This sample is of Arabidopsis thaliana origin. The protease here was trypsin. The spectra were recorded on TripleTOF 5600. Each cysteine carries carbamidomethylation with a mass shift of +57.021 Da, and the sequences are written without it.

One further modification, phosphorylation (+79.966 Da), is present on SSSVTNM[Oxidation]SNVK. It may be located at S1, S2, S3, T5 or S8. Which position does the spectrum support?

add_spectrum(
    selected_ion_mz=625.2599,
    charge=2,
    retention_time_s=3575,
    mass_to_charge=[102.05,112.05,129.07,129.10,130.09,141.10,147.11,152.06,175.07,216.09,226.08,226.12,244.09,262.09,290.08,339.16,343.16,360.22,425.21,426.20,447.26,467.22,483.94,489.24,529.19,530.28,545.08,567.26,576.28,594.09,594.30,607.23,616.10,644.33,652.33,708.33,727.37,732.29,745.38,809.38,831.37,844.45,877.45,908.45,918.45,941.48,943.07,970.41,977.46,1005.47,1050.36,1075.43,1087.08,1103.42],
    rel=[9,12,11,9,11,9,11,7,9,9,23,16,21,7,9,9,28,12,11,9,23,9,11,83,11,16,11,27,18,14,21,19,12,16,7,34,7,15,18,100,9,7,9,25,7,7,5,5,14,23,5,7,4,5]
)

The position is S3, as in SSS[Phospho]VTNM[Oxidation]SNVK. b2 at 175.07 and y9 at 1075.43 can be matched with the modification on S3, but not with it on S2. b2 at 175.07 and y9 at 1075.43 can be matched with the modification on S3, but not with it on S1. The assignment to S3 agrees with y7 at 809.38 and y8 at 908.45, while the assignment to T5 does not.

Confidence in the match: 0.95
Assigned peaks:
129.10,y1-H2O
130.09,y1-NH3
147.11,y1
175.07,b2
244.09,b3-H3PO4
262.09,internal NM[Oxidation]
343.16,b4-H3PO4
360.22,y3
447.26,y4
489.24,y9-H3PO4 2+
576.28,prec-H3PO4 2+
594.30,y5
644.33,y6-CH4SO
708.33,y6
745.38,y7-CH4SO
809.38,y7
844.45,y8-CH4SO
908.45,y8
977.46,y9-H3PO4
1075.43,y9
1103.42,b10